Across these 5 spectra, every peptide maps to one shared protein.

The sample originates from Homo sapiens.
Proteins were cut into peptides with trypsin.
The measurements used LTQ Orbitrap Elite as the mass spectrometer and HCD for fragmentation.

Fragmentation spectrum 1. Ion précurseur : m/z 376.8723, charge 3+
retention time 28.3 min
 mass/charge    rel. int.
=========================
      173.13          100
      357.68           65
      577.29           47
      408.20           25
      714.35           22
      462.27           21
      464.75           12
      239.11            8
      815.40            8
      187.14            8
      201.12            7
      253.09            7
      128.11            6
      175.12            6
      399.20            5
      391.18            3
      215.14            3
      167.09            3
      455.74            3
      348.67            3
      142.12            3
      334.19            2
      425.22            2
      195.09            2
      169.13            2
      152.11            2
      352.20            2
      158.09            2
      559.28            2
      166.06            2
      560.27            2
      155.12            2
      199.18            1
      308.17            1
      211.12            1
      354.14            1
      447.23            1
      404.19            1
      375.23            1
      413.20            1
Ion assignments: [(173.13, "a2"), (357.68, "y6²⁺"), (577.29, "y5"), (408.20, "y7²⁺"), (714.35, "y6"), (462.27, "y4"), (464.75, "y8²⁺"), (239.11, "TH internal"), (815.40, "y7"), (187.14, "LT-CO internal"), (201.12, "b2"), (253.09, "HD internal"), (175.12, "y1"), (399.20, "y7-H2O²⁺"), (215.14, "LT internal"), (455.74, "y8-H2O²⁺"), (348.67, "y6-H2O²⁺"), (334.19, "LTH-H2O internal"), (352.20, "LTH internal"), (158.09, "y1-NH3"), (559.28, "y5-H2O"), (560.27, "y5-NH3"), (211.12, "TH-CO internal"), (354.14, "THD internal"), (375.23, "y3")]
Rank 1: SILTHDSSIR
Match probability: 0.99

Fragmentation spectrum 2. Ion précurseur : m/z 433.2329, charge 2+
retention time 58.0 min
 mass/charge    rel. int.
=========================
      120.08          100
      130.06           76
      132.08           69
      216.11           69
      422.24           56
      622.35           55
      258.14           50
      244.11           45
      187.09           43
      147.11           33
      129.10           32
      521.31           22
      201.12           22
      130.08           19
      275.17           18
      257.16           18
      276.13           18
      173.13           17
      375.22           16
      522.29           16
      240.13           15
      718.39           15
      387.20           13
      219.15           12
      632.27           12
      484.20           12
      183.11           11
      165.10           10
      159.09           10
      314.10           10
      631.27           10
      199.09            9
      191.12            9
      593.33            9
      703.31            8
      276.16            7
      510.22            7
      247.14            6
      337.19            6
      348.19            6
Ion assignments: [(120.08, "Imm-F"), (216.11, "a2"), (422.24, "y3"), (622.35, "y5"), (258.14, "y2-NH3"), (244.11, "b2"), (147.11, "y1"), (129.10, "y1-H2O"), (521.31, "y4"), (201.12, "TV internal"), (130.08, "y1-NH3"), (275.17, "y2"), (257.16, "y2-H2O"), (276.13, "FQ internal"), (173.13, "TV-CO internal"), (387.20, "WTV internal"), (219.15, "VF-CO internal"), (183.11, "TV-H2O internal"), (159.09, "Imm-W"), (247.14, "VF internal"), (348.19, "TVF internal")]
Rank 1: GWTVFQK
Match probability: 0.99

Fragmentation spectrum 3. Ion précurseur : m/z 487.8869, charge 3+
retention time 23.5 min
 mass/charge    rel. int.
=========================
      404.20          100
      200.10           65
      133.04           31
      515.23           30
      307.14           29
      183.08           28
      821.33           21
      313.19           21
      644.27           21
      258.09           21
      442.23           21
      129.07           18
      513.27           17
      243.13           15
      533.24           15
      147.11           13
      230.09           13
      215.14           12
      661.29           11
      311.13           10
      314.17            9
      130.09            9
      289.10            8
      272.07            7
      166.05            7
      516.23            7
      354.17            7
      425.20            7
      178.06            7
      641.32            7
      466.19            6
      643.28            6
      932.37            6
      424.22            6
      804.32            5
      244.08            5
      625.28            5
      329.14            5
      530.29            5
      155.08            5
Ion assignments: [(404.20, "y3"), (200.10, "b2"), (133.04, "Imm-C(cam)"), (515.23, "y4-H2O"), (307.14, "y2"), (183.08, "b2-NH3"), (821.33, "y6"), (313.19, "b3"), (644.27, "y5-NH3"), (258.09, "PC(+57.02) internal"), (442.23, "b4"), (513.27, "b5"), (243.13, "LE internal"), (533.24, "y4"), (147.11, "y1"), (230.09, "PC(+57.02)-CO internal"), (215.14, "LE-CO internal"), (661.29, "y5"), (311.13, "EAQ-H2O internal"), (314.17, "LEA internal"), (130.09, "y1-NH3"), (289.10, "QC(+57.02) internal"), (425.20, "b4-NH3"), (641.32, "b6"), (466.19, "y7-H2O²⁺"), (643.28, "y5-H2O"), (932.37, "y7-NH3"), (424.22, "b4-H2O"), (329.14, "EAQ internal")]
Rank 1: AQLEAQC(+57.02)QEPC(+57.02)K
Match probability: 0.99

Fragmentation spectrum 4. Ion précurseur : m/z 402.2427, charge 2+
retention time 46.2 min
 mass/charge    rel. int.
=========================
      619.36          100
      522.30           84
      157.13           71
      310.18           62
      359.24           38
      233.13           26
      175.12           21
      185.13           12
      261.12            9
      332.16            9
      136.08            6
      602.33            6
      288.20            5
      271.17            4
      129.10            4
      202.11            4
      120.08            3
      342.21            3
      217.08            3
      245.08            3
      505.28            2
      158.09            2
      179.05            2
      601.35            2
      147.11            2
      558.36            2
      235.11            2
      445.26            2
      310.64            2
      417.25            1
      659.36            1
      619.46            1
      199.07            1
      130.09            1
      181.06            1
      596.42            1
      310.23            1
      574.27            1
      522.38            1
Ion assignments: [(619.36, "y5"), (522.30, "y4"), (157.13, "a2"), (310.18, "y5²⁺"), (359.24, "y3"), (233.13, "PY-CO internal"), (175.12, "y1"), (185.13, "b2"), (261.12, "PY internal"), (136.08, "Imm-Y"), (602.33, "y5-NH3"), (288.20, "y2"), (271.17, "y2-NH3"), (342.21, "y3-NH3"), (505.28, "y4-NH3"), (158.09, "y1-NH3"), (235.11, "YA internal")]
Rank 1: AIPYALR
Match probability: 0.99

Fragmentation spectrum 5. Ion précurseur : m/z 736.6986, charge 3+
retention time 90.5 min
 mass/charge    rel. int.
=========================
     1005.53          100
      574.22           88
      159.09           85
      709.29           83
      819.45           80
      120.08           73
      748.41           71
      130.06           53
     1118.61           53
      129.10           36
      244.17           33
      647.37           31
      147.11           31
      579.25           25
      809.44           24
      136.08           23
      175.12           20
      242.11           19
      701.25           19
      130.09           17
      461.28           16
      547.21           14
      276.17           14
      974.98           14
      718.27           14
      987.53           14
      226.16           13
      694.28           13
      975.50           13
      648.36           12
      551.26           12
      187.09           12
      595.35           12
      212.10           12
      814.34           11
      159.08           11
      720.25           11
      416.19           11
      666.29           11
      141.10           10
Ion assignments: [(1005.53, "y7"), (159.09, "Imm-W"), (819.45, "y6"), (748.41, "y5"), (1118.61, "y8"), (647.37, "y4"), (136.08, "Imm-Y"), (175.12, "y1"), (242.11, "b3-H2O"), (461.28, "y3"), (547.21, "PNGYD internal"), (276.17, "y2"), (974.98, "y16²⁺"), (987.53, "y7-H2O"), (212.10, "PN internal"), (159.08, "b2")]
Rank 1: ASTPNGYDNGIIWATWK(+57.02)TR
Match probability: 0.90

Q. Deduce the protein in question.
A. Fibrinogen gamma chain (FGG, P02679).

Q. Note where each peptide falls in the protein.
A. SILTHDSSIR (125-134), AQLEAQCQEPCK (155-166), GWTVFQK (216-222), AIPYALR (267-273), ASTPNGYDNGIIWATWKTR (383-401).

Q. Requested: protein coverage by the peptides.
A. Sequence coverage: 55/453 residues, 12%.